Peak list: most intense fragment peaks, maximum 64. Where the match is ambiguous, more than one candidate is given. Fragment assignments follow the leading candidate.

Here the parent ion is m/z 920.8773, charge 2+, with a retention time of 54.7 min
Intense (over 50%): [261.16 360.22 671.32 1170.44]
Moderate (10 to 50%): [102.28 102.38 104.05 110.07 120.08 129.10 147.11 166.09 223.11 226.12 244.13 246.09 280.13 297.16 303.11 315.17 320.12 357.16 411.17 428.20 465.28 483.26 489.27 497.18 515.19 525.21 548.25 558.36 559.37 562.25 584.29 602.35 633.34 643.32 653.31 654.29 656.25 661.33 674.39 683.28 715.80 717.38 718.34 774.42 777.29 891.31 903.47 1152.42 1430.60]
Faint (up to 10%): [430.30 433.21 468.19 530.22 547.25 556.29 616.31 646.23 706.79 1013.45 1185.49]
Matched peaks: y1 166.09; y2 223.11; y3 280.13; y4 411.17; y5 468.19; y6 525.21; y7 656.25; y13 1170.44; b2 244.13; b3 315.17; b5 483.26; b7 671.32; b11 1013.45; b13 1185.49; b16++ 715.80; y13-H2O 1152.42; b2-H2O 226.12; b3-H2O 297.16; b7-H2O 653.31; b7-NH3 654.29; b16-H2O++ 706.79; a7 643.32; int. GGM 246.09; int. GGMG 303.11; int. PAGM 357.16; int. PGGMGD 515.19; immonium M 104.05; immonium F 120.08
Best candidate: DKAPAGMPGGMGDMGGMGGF - very strong
Mods: none; Elemental formula: C75H117N21O25S4; Calculated monoisotopic mass: 1839.7412 Da; Bonds covered: 12 of 19; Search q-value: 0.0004; Measured neutral mass: 1839.740 Da

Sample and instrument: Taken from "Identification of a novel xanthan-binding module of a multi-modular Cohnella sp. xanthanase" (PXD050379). Source species: Cohnella sp. Sample conditions: strain: 56 VKM B-36720; genome: JAZDQE000000000; material: culture supernatant (secretome); extract: in-gel tryptic digest. The peptides come from proteins digested with trypsin. Precursors were fragmented using HCD; instrument: Q Exactive HF.